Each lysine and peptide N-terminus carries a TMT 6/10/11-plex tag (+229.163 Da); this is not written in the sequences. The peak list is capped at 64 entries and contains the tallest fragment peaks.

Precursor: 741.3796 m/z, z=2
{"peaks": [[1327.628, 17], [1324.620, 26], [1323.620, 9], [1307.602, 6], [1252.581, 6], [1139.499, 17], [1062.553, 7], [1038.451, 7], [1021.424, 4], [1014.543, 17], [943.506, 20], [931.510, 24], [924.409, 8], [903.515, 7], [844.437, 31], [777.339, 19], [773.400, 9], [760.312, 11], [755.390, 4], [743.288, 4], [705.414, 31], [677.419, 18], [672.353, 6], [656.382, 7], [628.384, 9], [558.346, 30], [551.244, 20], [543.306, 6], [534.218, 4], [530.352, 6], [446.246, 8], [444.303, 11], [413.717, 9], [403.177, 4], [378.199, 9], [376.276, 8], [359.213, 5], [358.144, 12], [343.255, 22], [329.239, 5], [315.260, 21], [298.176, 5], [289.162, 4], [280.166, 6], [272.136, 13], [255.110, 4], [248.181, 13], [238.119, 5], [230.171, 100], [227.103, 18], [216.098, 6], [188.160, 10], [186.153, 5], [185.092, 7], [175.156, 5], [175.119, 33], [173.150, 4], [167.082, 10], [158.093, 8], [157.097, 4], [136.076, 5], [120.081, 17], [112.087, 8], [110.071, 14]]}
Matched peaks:
m/z 175.12: y1
m/z 289.16: y2
m/z 551.24: y4
m/z 777.34: y6
m/z 924.41: y7
m/z 1038.45: y8
m/z 1139.50: y9
m/z 343.26: b1
m/z 444.30: b2
m/z 558.35: b3
m/z 705.41: b4
m/z 931.51: b6
m/z 1062.55: b7
m/z 158.09: y1-NH3
m/z 272.14: y2-NH3
m/z 403.18: y3-NH3
m/z 534.22: y4-NH3
m/z 760.31: y6-NH3
m/z 1021.42: y8-NH3
m/z 315.26: a1
m/z 530.35: a3
m/z 677.42: a4
m/z 903.52: a6
m/z 358.14: int PEM
m/z 112.09: Imm-R-NH3
m/z 120.08: Imm-F
m/z 230.17: whole tag
Likeliest peptide: LTNFPEMMNR
How sure: very strong
Modifications: only the fixed ones
Elemental formula: C61[13C]4H105N16[15N]O18S2
Explained intensity: 58%
From protein: COP9 signalosome complex subunit 2 (COPS2, P61201)
Residues: 82-91
Observed mass: 1480.745 Da
Order not shown by the fragments: P5-E6

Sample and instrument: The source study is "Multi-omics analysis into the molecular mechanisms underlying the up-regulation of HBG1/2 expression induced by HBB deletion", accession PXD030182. Species sampled: Homo sapiens. The study asks how homozygous knockout of HBB in the human erythroid progenitor cell line HUDEP2 leads to up-regulation of HBG1/2 (fetal globin). Wild-type and HBB-knockout cells (three biological replicates each) were compared by ATAC-seq, RNA-seq, TMT-labelled proteomics and TiO2-enriched phosphoproteomics. The protein sample was treated with trypsin for digestion. Mass spectrometer: LTQ Orbitrap. Fragmentation method: HCD.